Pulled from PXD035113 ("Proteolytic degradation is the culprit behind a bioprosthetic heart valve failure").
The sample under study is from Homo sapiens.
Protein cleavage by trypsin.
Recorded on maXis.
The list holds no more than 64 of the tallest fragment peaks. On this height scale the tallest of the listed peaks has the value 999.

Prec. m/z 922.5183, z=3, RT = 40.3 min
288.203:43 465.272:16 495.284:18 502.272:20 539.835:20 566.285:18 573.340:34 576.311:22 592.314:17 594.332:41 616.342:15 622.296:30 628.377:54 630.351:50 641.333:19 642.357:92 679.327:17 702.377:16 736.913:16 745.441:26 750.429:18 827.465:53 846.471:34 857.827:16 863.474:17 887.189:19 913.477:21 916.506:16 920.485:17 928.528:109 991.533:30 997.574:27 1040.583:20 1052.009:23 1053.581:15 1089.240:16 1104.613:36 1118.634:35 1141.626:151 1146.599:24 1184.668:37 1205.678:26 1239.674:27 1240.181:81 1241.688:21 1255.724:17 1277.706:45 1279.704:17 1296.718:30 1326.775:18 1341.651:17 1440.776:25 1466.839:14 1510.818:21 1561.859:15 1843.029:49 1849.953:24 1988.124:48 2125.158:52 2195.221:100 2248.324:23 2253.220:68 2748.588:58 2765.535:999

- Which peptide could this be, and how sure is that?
  1) ASAGLLGAHAAAITAYALTLTK[Carbamidomethyl]APADLR | good, 90%

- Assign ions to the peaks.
  2765.535 [parent]; 928.528 [y8]; 2195.221 [b23]; 642.357 [y6]; 1240.181 [y24++]; 2253.220 [y22]; 628.377 [y11++]; 827.465 [y7]; 2125.158 [y20]; 1988.124 [y19]; 288.203 [y2]; 594.332 [b14-H2O++]; 1104.613 [b13]; 991.533 [b12]; 1239.674 [b26++]; 1205.678 [b14]; 1510.818 [b17]; 1326.775 [y12]; 495.284 [b6-H2O]; 1255.724 [y11]; 920.485 [b11]; 736.913 [y13-NH3++]; 916.506 [parent-H2O+++]; 1053.581 [b22-H2O++]

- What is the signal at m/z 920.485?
  m/z 920.485 corresponds to b11, i.e. the first 11 residues (ASAGLLGAHAA), charge 1+.

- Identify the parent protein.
  Complement C4-B (C4B, P0C0L5), residues 1183 to 1210.

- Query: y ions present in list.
  y2, y6, y7, y8, y11, y12, y19, y20, y22 and y24.

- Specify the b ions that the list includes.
  b11, b12, b13, b14, b17, b23 and b26.